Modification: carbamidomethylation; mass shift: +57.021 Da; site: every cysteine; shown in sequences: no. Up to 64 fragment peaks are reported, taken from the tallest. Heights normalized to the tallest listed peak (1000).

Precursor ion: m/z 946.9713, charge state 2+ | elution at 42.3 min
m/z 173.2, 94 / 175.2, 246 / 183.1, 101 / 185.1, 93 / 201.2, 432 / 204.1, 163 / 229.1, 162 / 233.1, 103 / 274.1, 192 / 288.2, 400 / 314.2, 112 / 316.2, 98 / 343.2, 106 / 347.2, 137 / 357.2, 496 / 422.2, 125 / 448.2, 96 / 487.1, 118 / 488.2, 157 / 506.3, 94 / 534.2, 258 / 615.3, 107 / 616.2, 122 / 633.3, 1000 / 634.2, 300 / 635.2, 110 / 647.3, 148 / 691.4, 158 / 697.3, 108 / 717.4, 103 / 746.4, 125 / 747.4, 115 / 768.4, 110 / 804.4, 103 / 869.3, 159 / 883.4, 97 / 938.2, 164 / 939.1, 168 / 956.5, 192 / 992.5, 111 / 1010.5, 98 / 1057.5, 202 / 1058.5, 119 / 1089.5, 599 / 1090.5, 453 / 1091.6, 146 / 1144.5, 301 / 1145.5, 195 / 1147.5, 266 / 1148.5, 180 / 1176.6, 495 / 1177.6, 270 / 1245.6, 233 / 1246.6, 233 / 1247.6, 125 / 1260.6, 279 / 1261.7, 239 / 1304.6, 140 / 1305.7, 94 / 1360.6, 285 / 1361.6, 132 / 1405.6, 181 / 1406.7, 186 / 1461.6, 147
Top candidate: GPLEHLYSLHIPNCDK (high)
Precursor error: +1.6 ppm | Protein: Insulin-like growth factor-binding protein 2 (IGFBP2, P18065) | Protein positions: 248-263
Annotation:
m/z 173.2, 94 <unknown> / 175.2, 246 <unknown> / 183.1, 101 <unknown> / 185.1, 93 <unknown> / 201.2, 432 <unknown> / 204.1, 163 <unknown> / 229.1, 162 <unknown> / 233.1, 103 <unknown> / 274.1, 192 <unknown> / 288.2, 400 <unknown> / 314.2, 112 <unknown> / 316.2, 98 <unknown> / 343.2, 106 <unknown> / 347.2, 137 <unknown> / 357.2, 496 <unknown> / 422.2, 125 <y3> / 448.2, 96 <unknown> / 487.1, 118 <unknown> / 488.2, 157 <unknown> / 506.3, 94 <a5> / 534.2, 258 <b5> / 615.3, 107 <unknown> / 616.2, 122 <y5-NH3> / 633.3, 1000 <y5> / 634.2, 300 <y5 isotope> / 635.2, 110 <unknown> / 647.3, 148 <b6> / 691.4, 158 <unknown> / 697.3, 108 <unknown> / 717.4, 103 <unknown> / 746.4, 125 <y6> / 747.4, 115 <unknown> / 768.4, 110 <unknown> / 804.4, 103 <unknown> / 869.3, 159 <unknown> / 883.4, 97 <y7> / 938.2, 164 <parent-H2O++> / 939.1, 168 <unknown> / 956.5, 192 <unknown> / 992.5, 111 <b9-H2O> / 1010.5, 98 <b9> / 1057.5, 202 <unknown> / 1058.5, 119 <unknown> / 1089.5, 599 <unknown> / 1090.5, 453 <unknown> / 1091.6, 146 <unknown> / 1144.5, 301 <unknown> / 1145.5, 195 <unknown> / 1147.5, 266 <b10> / 1148.5, 180 <b10 isotope> / 1176.6, 495 <unknown> / 1177.6, 270 <unknown> / 1245.6, 233 <unknown> / 1246.6, 233 <y10> / 1247.6, 125 <y10 isotope> / 1260.6, 279 <b11> / 1261.7, 239 <b11 isotope> / 1304.6, 140 <unknown> / 1305.7, 94 <unknown> / 1360.6, 285 <unknown> / 1361.6, 132 <unknown> / 1405.6, 181 <unknown> / 1406.7, 186 <unknown> / 1461.6, 147 <unknown>

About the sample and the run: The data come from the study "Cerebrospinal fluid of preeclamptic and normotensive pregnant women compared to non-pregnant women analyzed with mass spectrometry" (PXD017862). Organism(s): Homo sapiens. CSF (1 mL) taken before anesthetic administration, centrifuged within one hour, stored at -80 °C; label-free LC-MS/MS on an Orbitrap Fusion Lumos. The sample: material: cerebrospinal fluid; clinical group: non-pregnant. The protein sample was treated with trypsin for digestion. Fragmentation by HCD; spectra measured on Orbitrap Fusion Lumos. Fragment masses are of low resolution, good to about 0.5 m/z.